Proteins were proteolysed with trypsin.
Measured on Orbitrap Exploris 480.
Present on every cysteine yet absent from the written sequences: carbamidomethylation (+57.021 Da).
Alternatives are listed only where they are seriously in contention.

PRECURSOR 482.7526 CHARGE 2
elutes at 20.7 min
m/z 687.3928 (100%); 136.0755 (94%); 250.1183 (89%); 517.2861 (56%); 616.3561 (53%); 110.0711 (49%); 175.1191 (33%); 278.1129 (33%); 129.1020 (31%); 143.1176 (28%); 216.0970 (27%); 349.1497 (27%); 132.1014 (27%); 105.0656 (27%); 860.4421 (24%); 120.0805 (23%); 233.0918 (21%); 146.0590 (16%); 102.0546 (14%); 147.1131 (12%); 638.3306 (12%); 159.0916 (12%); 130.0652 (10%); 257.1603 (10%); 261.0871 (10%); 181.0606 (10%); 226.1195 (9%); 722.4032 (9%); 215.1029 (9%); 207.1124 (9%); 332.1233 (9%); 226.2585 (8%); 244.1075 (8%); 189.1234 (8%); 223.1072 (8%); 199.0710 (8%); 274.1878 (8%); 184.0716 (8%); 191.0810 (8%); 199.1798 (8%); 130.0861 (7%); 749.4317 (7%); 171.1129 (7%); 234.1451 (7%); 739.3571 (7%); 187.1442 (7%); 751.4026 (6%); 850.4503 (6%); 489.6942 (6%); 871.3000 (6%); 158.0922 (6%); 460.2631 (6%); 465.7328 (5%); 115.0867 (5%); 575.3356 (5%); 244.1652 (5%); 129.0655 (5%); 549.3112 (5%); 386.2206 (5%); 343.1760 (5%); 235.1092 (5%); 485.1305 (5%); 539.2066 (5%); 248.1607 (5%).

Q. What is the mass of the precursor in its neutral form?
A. The m/z less the proton mass (1.00728), all multiplied by 2, is 963.491 Da.

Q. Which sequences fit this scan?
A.
1. NYAVGWVR | 0.99

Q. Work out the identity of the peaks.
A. 136.08 [imm Y]; 143.12 [int(AV-CO)]; 158.09 [y1-NH3+]; 159.09 [imm W]; 171.11 [int(AV)]; 175.12 [y1+]; 207.11 [int(YA-CO)]; 235.11 [int(YA)]; 244.11 [int(GW)]; 250.12 [a2+]; 257.16 [y2-NH3+]; 261.09 [b2-NH3+]; 274.19 [y2+]; 278.11 [b2+]; 332.12 [b3-NH3+]; 343.18 [int(VGW)]; 349.15 [b3+]; 460.26 [y3+]; 517.29 [y4+]; 616.36 [y5+]; 687.39 [y6+]; 850.45 [y7+]

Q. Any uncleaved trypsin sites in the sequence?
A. Missed cleavages: none.

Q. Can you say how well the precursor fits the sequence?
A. A theoretical m/z of 482.7536 puts the error at -2.1 ppm.

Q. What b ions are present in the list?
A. b2 and b3.

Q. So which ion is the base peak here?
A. The identity of the m/z 687.3928 peak is y6+: the last 6 residues (AVGWVR), charge 1+.